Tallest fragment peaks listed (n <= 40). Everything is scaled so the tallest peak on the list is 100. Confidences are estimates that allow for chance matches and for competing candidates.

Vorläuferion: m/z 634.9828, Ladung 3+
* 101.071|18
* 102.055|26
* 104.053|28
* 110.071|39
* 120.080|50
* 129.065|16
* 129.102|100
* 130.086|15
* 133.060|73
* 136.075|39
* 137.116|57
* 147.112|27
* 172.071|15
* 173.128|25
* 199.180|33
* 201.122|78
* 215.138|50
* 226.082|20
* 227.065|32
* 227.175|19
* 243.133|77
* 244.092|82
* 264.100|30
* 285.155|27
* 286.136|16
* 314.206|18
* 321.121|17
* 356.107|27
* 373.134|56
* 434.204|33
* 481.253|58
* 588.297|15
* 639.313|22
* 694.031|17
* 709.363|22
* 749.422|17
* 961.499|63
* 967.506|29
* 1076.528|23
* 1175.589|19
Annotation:
y1-H2O 129.102
b2 244.092
y8 961.499
y8^2 481.253
b3 373.134
b2-NH3 227.065
imm(M) 104.053
y1 147.112
b3-NH3 356.107
imm(E) 102.055
y9 1076.528
y12^2 709.363
b2-H2O 226.082
y10 1175.589
imm(Q) 101.071
y6 749.422
y10^2 588.297
y1-NH3 130.086
Sequences that fit:
1. DQEIIEVDPDTKEMLK (confident)
PTMs: none
Formula: C81H135N19O31S
Intensity explained: 45%
Backbone bonds with an ion: 8 of 15
Taxon: Homo sapiens
Neutral mass: 1901.927 Da

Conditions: Species of origin: Homo sapiens. Experimental condition: material: cell lysate; method: SILAC, Q Exactive; silac pair: MCF-10A vs MCF-7. Acquired with HCD fragmentation.